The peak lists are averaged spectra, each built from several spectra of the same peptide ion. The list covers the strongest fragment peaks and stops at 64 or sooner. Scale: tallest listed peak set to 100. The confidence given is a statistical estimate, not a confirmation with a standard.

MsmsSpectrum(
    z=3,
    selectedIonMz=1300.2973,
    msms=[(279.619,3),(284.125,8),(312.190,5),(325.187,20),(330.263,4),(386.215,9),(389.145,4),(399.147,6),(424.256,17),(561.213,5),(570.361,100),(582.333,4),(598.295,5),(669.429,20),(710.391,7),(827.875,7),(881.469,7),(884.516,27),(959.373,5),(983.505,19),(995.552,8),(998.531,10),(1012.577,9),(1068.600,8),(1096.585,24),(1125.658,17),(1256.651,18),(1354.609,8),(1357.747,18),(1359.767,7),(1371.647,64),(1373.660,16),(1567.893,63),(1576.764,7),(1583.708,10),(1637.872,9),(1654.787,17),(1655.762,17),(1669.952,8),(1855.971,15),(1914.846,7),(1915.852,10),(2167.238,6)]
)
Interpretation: QTRPVQSWLC[+57.0215]DPDAM[+15.9949]EQGDTPLTMLQSQVPNIVK
Est. probability: 0.90
PTMs: carbamidomethylation on C10 and oxidation on M15 | Elemental formula: C166H268N46O56S3 | Monoisotopic mass: 3897.8699 Da | Matched intensity: 77% | Protein match: Cullin-associated NEDD8-dissociated protein 1 (Cand1, Q6ZQ38) | Location: 404-437 | Residues the ladder does not order: Q1-R3, P4-V5, S7-W8, C10-D11, P12-D13, M15-T20, P21-L22, T23-M24, S27-Q28, P30-K34
Matched peaks: {"570.361": "y5", "669.429": "y6", "884.516": "y8", "1012.577": "y9", "1125.658": "y10", "1357.747": "y12", "1567.893": "y14", "386.215": "b3", "582.333": "b5", "710.391": "b6", "983.505": "b8", "1096.585": "b9", "1371.647": "b11", "1583.708": "b13", "1654.787": "b14", "827.875": "b14++", "995.552": "y9-NH3", "1354.609": "b11-NH3", "1068.600": "a9", "284.125": "int. PDA", "312.190": "int. TPL", "325.187": "int. PVQ", "389.145": "int. LC[+57.0215]D", "399.147": "int. DPDA", "424.256": "int. VPNI", "598.295": "int. PVQSW"}

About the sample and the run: Sample source (organism): Mus musculus. The experiment used HCD for fragmentation.